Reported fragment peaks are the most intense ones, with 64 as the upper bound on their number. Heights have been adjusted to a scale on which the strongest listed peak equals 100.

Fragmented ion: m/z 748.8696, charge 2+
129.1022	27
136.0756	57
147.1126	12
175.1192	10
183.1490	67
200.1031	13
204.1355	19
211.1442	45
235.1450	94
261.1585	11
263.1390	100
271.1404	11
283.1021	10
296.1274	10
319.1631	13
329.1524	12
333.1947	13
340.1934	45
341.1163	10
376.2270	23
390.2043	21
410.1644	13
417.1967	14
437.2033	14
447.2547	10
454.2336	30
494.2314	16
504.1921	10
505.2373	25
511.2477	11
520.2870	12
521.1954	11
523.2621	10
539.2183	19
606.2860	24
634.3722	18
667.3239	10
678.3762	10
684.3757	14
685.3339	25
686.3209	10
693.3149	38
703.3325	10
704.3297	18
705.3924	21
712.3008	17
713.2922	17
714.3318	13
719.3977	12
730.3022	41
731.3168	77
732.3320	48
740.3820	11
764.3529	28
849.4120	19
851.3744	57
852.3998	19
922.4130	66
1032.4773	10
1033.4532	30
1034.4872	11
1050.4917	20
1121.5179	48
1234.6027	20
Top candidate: YVIAQASASTDADGK, 99%
Modifications: none | Share of listed intensity explained: 49% | Bonds covered: 14 of 14 | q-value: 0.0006 | Measured neutral mass: 1495.725 Da
Assigned peaks:
y1-H2O	129.1022
immonium Y	136.0756
y1	147.1126
internal AQ	200.1031
y2	204.1355
a2	235.1450
b2	263.1390
internal AQA	271.1404
y3	319.1631
b3	376.2270
y4	390.2043
b4	447.2547
y5	505.2373
y6	606.2860
y14++	667.3239
y7	693.3149
y8	764.3529
y9	851.3744
y10	922.4130
y11-H2O	1032.4773
y11-NH3	1033.4532
y11	1050.4917
y12	1121.5179
y13	1234.6027

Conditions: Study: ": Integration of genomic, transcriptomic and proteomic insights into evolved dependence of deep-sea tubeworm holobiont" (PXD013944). Experimental condition: organism: Paraescarpia echinospica with endosymbiont; material: trophosome; setting: deep-sea cold seep. Proteins were subjected to digestion with trypsin. Acquisition instrument: LTQ Orbitrap.